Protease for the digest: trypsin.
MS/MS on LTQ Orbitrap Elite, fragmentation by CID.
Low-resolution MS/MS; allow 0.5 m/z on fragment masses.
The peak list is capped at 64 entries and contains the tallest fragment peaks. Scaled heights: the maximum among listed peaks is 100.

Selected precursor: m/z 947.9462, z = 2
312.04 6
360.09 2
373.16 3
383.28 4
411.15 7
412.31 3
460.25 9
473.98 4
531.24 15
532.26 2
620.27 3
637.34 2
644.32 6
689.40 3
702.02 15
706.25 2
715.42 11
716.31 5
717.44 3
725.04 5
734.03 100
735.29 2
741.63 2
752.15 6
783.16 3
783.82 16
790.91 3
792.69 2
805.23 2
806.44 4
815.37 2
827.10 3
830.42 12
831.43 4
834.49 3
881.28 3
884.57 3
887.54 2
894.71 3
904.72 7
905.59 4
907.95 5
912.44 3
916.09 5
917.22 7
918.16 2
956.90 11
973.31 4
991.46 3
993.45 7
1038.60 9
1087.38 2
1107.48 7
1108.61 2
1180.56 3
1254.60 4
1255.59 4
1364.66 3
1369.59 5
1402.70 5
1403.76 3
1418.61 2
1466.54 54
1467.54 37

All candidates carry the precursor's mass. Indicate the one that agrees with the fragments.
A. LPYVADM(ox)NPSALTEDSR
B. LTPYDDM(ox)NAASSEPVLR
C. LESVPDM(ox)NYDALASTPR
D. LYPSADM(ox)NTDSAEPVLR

Best fit: C

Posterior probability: 99%
Identified fragments:
ion	m/z
y13^2+	734.03
y13	1466.54
y13 isotope	1467.54
y14^2+	783.82
y5	531.24
y8	830.42
y7	715.42
y4	460.25
y9	993.45
y10	1107.48
b4-H2O	411.15
y6	644.32
b3-H2O	312.04
y7 isotope	716.31
y12	1369.59
y8 isotope	831.43
y11	1254.60
b12	1364.66
y3	373.16
b10	1180.56
y10 isotope	1108.61
b13-NH3	1418.61
y5 isotope	532.26